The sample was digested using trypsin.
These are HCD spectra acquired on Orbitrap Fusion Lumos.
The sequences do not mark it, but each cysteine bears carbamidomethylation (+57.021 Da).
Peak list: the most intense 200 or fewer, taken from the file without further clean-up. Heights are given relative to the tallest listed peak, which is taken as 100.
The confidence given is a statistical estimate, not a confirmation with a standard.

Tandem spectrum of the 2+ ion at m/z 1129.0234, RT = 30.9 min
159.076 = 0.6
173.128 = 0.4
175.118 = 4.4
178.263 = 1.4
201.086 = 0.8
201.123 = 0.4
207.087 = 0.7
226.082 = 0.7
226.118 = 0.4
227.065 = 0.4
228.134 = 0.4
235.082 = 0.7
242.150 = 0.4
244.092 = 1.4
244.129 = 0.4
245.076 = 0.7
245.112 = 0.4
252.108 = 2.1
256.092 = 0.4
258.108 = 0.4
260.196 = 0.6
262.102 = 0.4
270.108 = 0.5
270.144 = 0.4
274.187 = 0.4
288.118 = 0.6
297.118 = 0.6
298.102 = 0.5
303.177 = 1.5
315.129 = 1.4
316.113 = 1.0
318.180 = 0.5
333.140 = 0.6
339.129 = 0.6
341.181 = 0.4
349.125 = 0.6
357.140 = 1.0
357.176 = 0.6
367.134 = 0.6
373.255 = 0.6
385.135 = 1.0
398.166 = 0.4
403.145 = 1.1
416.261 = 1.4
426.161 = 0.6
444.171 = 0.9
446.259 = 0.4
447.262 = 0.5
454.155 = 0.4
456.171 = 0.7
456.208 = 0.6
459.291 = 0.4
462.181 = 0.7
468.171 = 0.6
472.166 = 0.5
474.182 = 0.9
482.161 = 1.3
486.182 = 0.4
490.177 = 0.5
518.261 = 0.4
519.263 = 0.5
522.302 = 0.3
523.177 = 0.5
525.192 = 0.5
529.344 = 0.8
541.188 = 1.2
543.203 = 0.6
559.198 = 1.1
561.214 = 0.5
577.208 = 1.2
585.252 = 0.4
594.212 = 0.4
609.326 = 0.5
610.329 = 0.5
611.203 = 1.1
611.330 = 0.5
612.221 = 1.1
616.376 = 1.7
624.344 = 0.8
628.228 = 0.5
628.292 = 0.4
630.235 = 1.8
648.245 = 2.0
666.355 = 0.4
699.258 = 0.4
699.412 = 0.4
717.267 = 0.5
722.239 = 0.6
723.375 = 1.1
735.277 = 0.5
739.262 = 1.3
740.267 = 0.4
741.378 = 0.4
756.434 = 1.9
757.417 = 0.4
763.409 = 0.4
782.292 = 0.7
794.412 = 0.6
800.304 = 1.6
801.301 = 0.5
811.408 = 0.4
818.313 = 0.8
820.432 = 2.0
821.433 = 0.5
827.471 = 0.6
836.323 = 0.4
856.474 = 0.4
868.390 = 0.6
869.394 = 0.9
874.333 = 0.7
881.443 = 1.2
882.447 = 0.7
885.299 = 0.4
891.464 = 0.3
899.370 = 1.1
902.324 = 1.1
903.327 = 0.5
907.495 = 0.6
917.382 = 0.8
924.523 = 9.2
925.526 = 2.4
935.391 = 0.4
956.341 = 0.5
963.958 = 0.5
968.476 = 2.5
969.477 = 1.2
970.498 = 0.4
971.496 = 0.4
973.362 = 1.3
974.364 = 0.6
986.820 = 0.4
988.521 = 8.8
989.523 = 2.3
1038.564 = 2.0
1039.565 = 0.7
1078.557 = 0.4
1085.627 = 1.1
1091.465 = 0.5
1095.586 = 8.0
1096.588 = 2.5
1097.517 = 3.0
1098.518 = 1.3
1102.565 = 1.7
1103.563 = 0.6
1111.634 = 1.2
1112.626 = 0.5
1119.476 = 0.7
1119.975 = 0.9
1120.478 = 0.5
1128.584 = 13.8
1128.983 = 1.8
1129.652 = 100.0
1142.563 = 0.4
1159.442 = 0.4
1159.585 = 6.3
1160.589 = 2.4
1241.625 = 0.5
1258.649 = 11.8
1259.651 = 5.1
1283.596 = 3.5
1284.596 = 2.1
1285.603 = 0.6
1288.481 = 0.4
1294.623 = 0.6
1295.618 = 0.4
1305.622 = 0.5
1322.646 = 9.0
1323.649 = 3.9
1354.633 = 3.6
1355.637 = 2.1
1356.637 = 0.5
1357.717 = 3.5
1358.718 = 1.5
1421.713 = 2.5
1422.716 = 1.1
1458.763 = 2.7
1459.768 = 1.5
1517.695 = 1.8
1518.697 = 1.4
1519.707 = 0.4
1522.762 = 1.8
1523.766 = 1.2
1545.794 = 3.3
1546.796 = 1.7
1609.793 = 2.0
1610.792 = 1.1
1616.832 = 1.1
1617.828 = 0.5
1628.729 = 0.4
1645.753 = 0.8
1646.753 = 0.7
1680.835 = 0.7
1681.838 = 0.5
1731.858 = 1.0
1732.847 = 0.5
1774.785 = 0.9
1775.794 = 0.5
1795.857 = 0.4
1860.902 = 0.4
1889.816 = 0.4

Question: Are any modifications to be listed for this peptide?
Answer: Yes, this peptide has oxidation on M17.

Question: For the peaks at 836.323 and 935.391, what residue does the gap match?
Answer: Subtraction gives 99.068, which matches the residue mass of valine (V) (99.068).

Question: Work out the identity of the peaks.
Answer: {"1258.649": "y12-CH4SO", "924.523": "y9-CH4SO", "1322.646": "y12", "988.521": "y9", "1095.586": "y11-CH4SO", "1159.585": "y11", "1259.651": "y12-CH4SO isotope", "175.118": "y1", "1323.649": "y12 isotope", "1357.717": "y13-CH4SO", "1545.794": "y15-CH4SO", "1458.763": "y14-CH4SO", "1096.588": "y11-CH4SO isotope", "1421.713": "y13", "925.526": "y9-CH4SO isotope", "1160.589": "y11 isotope", "989.523": "y9 isotope", "648.245": "b7", "820.432": "y7", "1038.564": "y10-CH4SO", "1609.793": "y15", "756.434": "y7-CH4SO", "1522.762": "y14", "630.235": "b7-H2O", "616.376": "y5", "1546.796": "y15-CH4SO isotope", "1102.565": "y10", "1358.718": "y13-CH4SO isotope", "303.177": "y2", "1459.768": "y14-CH4SO isotope", "244.092": "b3-H2O", "416.261": "y3", "315.129": "b4-H2O", "577.208": "b6", "1523.766": "y14 isotope", "403.145": "int. SAED", "1422.716": "y13 isotope", "1610.792": "y15 isotope", "559.198": "b6-H2O", "1616.832": "y16-CH4SO", "1731.858": "y17-CH4SO", "316.113": "int. AED", "444.171": "b5-H2O", "529.344": "y4", "818.313": "b9-H2O", "917.382": "b10-H2O", "1680.835": "y16", "462.181": "b5", "1039.565": "y10-CH4SO isotope", "827.471": "y8-CH4SO", "288.118": "int. SAE", "333.140": "b4", "1103.563": "y10 isotope", "735.277": "b8", "821.433": "y7 isotope", "1681.838": "y16 isotope", "1617.828": "y16-CH4SO isotope", "1305.622": "y12-NH3", "270.108": "int. SAE-H2O", "1732.847": "y17-CH4SO isotope", "717.267": "b8-H2O", "298.102": "int. AED-H2O", "226.118": "int. PAG", "971.496": "y9-NH3", "763.409": "y6", "1795.857": "y17", "1860.902": "y18-CH4SO", "836.323": "b9", "262.102": "b3", "1142.563": "y11-NH3", "935.391": "b10", "699.412": "y6-CH4SO", "891.464": "y8"}

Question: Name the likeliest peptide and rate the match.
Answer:
#1 SSSAEDASTVYGNPAGM[Oxidation]SLLQR (prob. 0.99)

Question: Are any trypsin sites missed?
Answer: None were missed.

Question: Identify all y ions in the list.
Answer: y1, y2, y3, y4, y5, y6, y7, y8, y9, y10, y11, y12, y13, y14, y15, y16 and y17.

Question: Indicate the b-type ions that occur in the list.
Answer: b3, b4, b5, b6, b7, b8, b9 and b10.